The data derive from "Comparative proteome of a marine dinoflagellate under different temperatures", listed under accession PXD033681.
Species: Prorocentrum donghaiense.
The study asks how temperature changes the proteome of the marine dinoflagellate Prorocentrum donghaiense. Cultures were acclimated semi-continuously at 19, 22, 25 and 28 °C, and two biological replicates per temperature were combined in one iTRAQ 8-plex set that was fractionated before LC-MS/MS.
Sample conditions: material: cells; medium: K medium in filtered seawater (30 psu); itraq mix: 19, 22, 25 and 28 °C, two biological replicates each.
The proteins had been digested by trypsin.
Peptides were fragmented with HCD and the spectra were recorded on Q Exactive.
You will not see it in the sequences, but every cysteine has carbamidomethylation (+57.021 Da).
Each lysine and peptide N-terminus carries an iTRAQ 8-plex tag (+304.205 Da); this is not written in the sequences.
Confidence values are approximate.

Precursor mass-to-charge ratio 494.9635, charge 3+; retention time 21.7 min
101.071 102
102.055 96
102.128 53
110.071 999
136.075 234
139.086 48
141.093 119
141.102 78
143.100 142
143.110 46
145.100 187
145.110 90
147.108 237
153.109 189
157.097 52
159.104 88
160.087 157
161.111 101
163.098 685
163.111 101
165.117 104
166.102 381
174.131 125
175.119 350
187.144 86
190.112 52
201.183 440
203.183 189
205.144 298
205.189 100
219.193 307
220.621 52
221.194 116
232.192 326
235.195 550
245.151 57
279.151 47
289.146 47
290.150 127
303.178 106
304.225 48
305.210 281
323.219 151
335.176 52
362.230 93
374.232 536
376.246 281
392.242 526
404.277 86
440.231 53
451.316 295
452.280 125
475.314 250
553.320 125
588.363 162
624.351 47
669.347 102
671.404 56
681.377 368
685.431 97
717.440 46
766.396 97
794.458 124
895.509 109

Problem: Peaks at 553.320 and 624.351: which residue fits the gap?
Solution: Gap: 71.031 | Match: alanine (A) | Residue mass: 71.037

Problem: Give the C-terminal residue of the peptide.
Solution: Arginine, i.e. R.

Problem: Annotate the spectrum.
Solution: 175.119: y1 +R | 303.178: y2 +Q | 440.231: y3 +H | 220.621: y3^2 | 553.320: y4 +L | 624.351: y5 +A | 681.377: y6 +G | 794.458: y7 +L | 895.509: y8 +T | 392.242: b1 +S | 588.363: b3 +PV | 671.404: b4-H2O | 101.071: immonium Q | 110.071: immonium H | 305.210: whole tag

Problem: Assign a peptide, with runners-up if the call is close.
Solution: SPVTLGALHQR
Reliability: fairly confident
Other candidates: none in contention

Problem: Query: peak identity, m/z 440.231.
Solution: It is y3 at m/z 440.231: the last 3 residues (HQR), charge 1+.

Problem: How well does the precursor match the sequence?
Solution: Using the theoretical m/z of 494.9613, one obtains an error of +4.4 ppm.

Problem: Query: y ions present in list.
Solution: y1, y2, y3, y4, y5, y6, y7 and y8.

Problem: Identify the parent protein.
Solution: RZ-type domain-containing protein (PCOR1329_LOCUS8277, A0ABN9Q6G1, Prorocentrum cordatum), residues 2264 to 2274.